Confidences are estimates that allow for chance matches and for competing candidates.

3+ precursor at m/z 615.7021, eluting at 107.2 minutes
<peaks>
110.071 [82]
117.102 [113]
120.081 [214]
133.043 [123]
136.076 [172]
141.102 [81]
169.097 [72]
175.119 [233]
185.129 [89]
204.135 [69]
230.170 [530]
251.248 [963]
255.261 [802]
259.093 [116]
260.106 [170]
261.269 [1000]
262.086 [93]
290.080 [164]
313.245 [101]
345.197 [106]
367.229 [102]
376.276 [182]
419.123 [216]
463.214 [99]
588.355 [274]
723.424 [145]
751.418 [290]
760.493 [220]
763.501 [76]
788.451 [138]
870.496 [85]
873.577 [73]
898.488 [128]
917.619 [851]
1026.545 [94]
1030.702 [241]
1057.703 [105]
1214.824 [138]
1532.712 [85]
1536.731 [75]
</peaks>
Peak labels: 376.276 = y1 +K(+229.16), 917.619 = y4 +PSK(+229.16), 1030.702 = y5 +L, 1214.824 = y7 +AI, 260.106 = b2 +VC(+57.02), 133.043 = C(cam) immonium, 230.170 = whole tag
Peptide candidates:
  VC(+57.02)EEIAILPSK(+229.16)K(+229.16), probability 90%
Modifications: carbamidomethylation on C2, a TMT 6/10/11-plex tag on K11 and a TMT 6/10/11-plex tag on K12
Calculated mass: 1844.0847 Da
Precursor mass error: -0.1 ppm
Bonds covered: 5 of 11
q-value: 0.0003
From protein: Small ribosomal subunit protein eS17 (MGAL_10B054150, A0A8B6CSI5)
Taxon: Mytilus galloprovincialis
Neutral mass: 1844.084 Da
Stretches of unproven order: V1-C2, E3-I5, A6-I7, P9-K11

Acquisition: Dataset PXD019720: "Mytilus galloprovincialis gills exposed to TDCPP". Organism(s): Mytilus galloprovincialis. Sample conditions: run type: fraction series; material: gills; mixed conditions: control, solvent control (acetone) and TDCPP 10 µg/L at 7 and 28 days; extract: high pH reversed-phase peptide fraction; fraction: fraction 4. Protease used: trypsin. The experiment used LTQ Orbitrap Elite as its mass spectrometer.